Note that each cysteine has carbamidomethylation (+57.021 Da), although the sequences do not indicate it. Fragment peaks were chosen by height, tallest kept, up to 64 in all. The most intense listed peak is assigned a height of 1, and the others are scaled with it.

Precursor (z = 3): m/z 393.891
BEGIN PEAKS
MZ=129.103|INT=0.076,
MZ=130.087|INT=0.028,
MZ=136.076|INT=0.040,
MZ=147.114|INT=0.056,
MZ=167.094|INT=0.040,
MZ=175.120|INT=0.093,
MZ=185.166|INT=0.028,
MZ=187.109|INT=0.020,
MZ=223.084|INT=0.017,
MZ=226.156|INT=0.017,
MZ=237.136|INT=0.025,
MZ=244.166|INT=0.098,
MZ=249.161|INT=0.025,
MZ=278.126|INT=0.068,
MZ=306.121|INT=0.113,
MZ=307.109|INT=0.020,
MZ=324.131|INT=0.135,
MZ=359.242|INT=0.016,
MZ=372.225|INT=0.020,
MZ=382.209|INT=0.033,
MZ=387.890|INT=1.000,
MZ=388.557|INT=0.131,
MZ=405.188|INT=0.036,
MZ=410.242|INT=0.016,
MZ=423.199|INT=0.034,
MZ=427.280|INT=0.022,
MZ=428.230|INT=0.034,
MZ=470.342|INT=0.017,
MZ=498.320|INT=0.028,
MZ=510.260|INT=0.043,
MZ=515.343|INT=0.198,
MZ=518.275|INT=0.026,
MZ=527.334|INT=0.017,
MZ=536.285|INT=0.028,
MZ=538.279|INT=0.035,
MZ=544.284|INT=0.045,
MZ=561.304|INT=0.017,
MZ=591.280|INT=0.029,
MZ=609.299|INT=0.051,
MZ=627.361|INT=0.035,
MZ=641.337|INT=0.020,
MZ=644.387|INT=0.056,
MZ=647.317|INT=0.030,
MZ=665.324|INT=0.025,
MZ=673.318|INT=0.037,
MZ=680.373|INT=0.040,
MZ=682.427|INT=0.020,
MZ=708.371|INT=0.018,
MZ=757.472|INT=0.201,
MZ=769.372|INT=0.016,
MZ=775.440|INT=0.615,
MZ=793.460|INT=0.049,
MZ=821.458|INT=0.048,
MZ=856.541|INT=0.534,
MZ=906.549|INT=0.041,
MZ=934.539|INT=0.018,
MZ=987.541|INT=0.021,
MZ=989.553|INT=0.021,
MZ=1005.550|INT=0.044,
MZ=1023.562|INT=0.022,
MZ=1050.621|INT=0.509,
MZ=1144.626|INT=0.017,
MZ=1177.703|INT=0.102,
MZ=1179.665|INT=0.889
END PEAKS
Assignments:
387.890,prec-18^3+
1179.665,prec
1050.621,y9
175.120,y1
1005.550,b9
987.541,b9-18
372.225,y6^2+
Proposed peptide: ELGHRLEGLR, 30%

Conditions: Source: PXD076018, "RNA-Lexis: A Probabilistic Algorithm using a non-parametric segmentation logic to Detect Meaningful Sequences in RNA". The sample analysed here came from Homo sapiens. Peptides were produced with trypsin as the protease. Mass spectrometer used: Orbitrap Exploris 480. Fragment peaks have been charge-reduced to 1+ wherever their charge could be determined.